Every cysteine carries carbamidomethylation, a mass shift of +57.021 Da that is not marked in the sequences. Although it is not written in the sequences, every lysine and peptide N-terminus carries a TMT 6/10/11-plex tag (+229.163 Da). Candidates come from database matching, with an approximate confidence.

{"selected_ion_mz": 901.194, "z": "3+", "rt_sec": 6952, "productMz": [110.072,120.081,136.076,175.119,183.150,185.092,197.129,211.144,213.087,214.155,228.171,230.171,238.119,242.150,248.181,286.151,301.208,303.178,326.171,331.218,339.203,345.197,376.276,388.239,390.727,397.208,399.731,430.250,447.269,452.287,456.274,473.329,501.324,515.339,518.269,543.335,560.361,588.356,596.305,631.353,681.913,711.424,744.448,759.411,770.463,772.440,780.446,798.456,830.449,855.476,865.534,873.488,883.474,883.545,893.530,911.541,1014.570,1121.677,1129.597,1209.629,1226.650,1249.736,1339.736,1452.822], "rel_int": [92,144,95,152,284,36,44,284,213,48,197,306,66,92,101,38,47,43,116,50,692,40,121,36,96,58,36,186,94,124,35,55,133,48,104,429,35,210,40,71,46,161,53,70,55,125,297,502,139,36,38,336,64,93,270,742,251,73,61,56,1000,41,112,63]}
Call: AELPASLPLQLLPDIAAQLSQQR (90%)
Molecular formula: C118[13C]4H206N31[15N]O36
Share of listed intensity explained: 76%
Backbone bonds with an ion: 18 of 22
Precursor neutral mass: 2700.560 Da
Order not shown by the fragments: P4-A5, P8-L9, I15-A16, S20-Q21
Identified fragments:
y11 1226.650
b7 911.541
internal-PLQ 339.203
b6 798.456
b3 543.335
cleaved tag 230.171
b6-H2O 780.446
internal-LP-CO 183.150
internal-LP 211.144
b7-H2O 893.530
y9 1014.570
internal-PD 213.087
b2 430.250
b5 711.424
y1 175.119
y7 830.449
internal-LPLQ 452.287
internal-LPD 326.171
y12 1339.736
y4 518.269
a7 883.545
internal-LQ 242.150
b9 1121.677
y5 631.353
y6 759.411
y8-H2O 883.474
y13 1452.822
y10 1129.597
internal-PDIA 397.208
y11-NH3 1209.629
a6 770.463
a3 515.339
internal-LQ-CO 214.155
b1 301.208
y2 303.178
b10 1249.736
internal-PDIAAQ 596.305
y2-NH3 286.151
internal-PD-CO 185.092

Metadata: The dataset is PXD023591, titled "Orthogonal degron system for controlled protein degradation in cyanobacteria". The material is from Synechococcus elongatus PCC 7942 = FACHB-805. Sample details: strain: PCC 7942; method: TMT labelling, nanoLC-MS/MS Q Exactive HF-X, HCD DDA; mixed conditions: uninduced, 2 h induced, 4 h induced degron system (3 replicates each). enzyme=trypsin.